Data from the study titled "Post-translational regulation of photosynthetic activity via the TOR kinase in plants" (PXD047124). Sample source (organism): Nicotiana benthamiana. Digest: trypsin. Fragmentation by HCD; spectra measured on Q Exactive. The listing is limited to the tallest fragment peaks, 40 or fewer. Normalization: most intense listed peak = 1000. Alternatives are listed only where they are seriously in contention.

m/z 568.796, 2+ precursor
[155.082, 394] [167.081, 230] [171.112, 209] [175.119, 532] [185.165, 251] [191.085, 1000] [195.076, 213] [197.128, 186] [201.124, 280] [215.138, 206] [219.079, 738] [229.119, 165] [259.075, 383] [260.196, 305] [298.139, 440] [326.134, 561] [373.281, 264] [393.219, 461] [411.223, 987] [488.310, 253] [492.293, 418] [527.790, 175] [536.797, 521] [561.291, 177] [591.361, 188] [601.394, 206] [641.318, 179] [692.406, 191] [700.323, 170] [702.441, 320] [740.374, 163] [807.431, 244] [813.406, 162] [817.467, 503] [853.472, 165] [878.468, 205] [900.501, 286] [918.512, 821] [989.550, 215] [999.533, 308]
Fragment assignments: 260.196 [y2 +LK], 373.281 [y3 +L], 488.310 [y4 +D], 601.394 [y5 +L], 702.441 [y6 +T], 817.467 [y7 +D], 918.512 [y8 +T], 989.550 [y9 +A], 219.079 [b2 +M[Oxidation]A], 900.501 [y8-H2O], 155.082 [b2-CH4SO], 191.085 [a2], 536.797 [precursor-CH4SO++]
Match: M[Oxidation]ATDTLDLLK
Confidence: 99%
Elemental formula: C48H85N11O18S
Calculated monoisotopic mass: 1135.5795 Da
Intensity explained: 43%
Cleavages seen: 8 of 9
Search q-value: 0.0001
Neutral mass: 1135.577 Da
Residues the ladder does not order: L9-K10